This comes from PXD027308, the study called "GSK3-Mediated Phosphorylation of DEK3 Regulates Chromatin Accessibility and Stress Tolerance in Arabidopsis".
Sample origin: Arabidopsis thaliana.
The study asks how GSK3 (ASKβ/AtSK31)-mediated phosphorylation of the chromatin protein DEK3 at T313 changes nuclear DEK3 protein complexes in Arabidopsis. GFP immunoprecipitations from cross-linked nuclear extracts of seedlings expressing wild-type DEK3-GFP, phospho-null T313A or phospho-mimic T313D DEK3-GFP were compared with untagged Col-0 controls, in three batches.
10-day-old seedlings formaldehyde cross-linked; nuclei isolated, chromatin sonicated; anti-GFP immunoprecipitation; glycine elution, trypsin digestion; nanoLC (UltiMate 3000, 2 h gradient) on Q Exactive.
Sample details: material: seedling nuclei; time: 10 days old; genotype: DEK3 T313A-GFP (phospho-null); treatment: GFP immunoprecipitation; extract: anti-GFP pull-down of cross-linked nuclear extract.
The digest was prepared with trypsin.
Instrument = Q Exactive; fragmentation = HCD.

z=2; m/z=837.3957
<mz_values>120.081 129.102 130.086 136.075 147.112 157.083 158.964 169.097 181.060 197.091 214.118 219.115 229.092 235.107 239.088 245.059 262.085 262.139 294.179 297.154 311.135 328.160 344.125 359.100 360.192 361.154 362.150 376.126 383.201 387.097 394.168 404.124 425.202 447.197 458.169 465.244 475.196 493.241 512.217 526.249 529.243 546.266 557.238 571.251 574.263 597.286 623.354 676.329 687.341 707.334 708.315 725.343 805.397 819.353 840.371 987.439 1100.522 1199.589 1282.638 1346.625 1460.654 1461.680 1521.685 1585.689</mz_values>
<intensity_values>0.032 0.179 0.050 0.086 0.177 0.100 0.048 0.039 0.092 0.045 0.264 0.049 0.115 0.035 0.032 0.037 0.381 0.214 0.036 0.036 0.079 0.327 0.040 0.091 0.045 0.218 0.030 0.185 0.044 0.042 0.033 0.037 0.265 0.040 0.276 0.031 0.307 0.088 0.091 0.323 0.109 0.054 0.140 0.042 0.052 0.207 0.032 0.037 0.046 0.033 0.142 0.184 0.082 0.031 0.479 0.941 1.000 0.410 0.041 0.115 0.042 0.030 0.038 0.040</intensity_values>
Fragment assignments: 120.08 immonium F, 129.10 y1-H2O+, 130.09 y1-NH3+, 136.08 immonium Y, 147.11 y1+, 197.09 b2-NH3+, 214.12 b2+, 229.09 int(NN), 262.09 int(NM(ox)), 262.14 y2+, 311.14 b3-NH3+, 328.16 b3+, 360.19 int(M(ox)VL), 361.15 int(NM(ox)V), 376.13 int(NNM(ox)), 425.20 y3+, 447.20 a4+, 458.17 b4-NH3+, 475.20 b4+, 526.25 y4+, 546.27 a5+, 557.24 b5-NH3+, 574.26 b5+, 597.29 y5+, 687.34 b6+, 707.33 y6-H2O+, 708.32 y6-NH3+, 725.34 y6+, 805.40 parent-CH4SO++, 840.37 y7+, 987.44 y8+, 1100.52 y9+, 1199.59 y10+, 1346.63 y11+, 1460.65 y12+
Leading candidate: VNNM(ox)VLFDQATYDK, near certain, 99%
Theoretical neutral mass: 1672.7767 Da
Precursor mass error: +0.1 ppm
Intensity explained: 84%
Backbone bonds with an ion: 12 of 13
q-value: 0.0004
Residues the ladder does not order: V1-N2